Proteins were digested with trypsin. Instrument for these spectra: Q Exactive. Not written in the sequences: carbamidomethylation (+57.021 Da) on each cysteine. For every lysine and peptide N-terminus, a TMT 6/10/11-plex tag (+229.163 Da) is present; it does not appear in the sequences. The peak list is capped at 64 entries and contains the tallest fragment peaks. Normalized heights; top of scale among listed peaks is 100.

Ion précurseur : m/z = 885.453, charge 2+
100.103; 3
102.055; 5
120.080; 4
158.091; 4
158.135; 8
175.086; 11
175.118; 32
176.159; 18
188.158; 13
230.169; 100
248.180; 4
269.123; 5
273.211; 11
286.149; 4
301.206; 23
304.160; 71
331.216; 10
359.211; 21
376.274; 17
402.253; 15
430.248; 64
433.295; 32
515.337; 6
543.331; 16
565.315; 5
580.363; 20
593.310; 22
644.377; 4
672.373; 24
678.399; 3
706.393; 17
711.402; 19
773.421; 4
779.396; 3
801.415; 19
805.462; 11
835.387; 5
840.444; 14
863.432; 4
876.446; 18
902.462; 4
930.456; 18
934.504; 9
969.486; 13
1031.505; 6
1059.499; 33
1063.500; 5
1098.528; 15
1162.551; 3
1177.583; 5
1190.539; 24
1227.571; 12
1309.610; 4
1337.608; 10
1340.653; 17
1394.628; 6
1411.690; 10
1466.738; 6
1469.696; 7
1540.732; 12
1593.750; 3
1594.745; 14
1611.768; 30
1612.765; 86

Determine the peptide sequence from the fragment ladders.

Precursor m/z 885.453, charge 2+, neutral mass 1768.891 Da.

With water plus a proton (19.018) as the starting point, the y ladder from the C-terminus reads:
y1 376.274: +357.256 = K(+229.16)
y2 433.295: +57.021 = G
y3 580.363: +147.068 = F
y4 711.402: +131.039 = M
y5 840.444: +129.042 = E
y6 969.486: +129.042 = E
y7 1098.528: +129.042 = E
y8 1227.571: +129.043 = E
y9 1340.653: +113.082 = L/I
y10 1469.696: +129.043 = E
Remaining mass between the last y ion and MH+: 300.20 = A with the terminal +229.16

b ladder, read from the N-terminal end, beginning with a proton (1.007):
b1 301.206: +300.199 = A with the terminal +229.16
b2 430.248: +129.042 = E
b3 543.331: +113.083 = L/I
b4 672.373: +129.042 = E
b5 801.415: +129.042 = E
b6 930.456: +129.041 = E
b7 1059.499: +129.043 = E
b8 1190.539: +131.040 = M
b9 1337.608: +147.069 = F
b10 1394.628: +57.020 = G
From the final b ion to the full peptide (MH+, water subtracted): 357.26 = K(+229.16)

AELEEEEMFGK matches; calculated mass 1768.896 Da. The mass differences alone cannot distinguish L from I.

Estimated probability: 99%
Marked peaks:
y1 +K: 376.27
y2 +G: 433.30
y3 +F: 580.36
y4 +M: 711.40
y5 +E: 840.44
y6 +E: 969.49
y7 +E: 1098.53
y8 +E: 1227.57
y9 +L: 1340.65
y10 +E: 1469.70
b1 +A: 301.21
b2 +E: 430.25
b3 +L: 543.33
b4 +E: 672.37
b5 +E: 801.42
b6 +E: 930.46
b7 +E: 1059.50
b8 +M: 1190.54
b9 +F: 1337.61
b10 +G: 1394.63
a1: 273.21
a2: 402.25
a3: 515.34
a4: 644.38
a5: 773.42
a6: 902.46
a7: 1031.51
a8: 1162.55
a9: 1309.61
p-H2O 2+: 876.45
imm(E): 102.06
imm(F): 120.08
cleaved tag: 230.17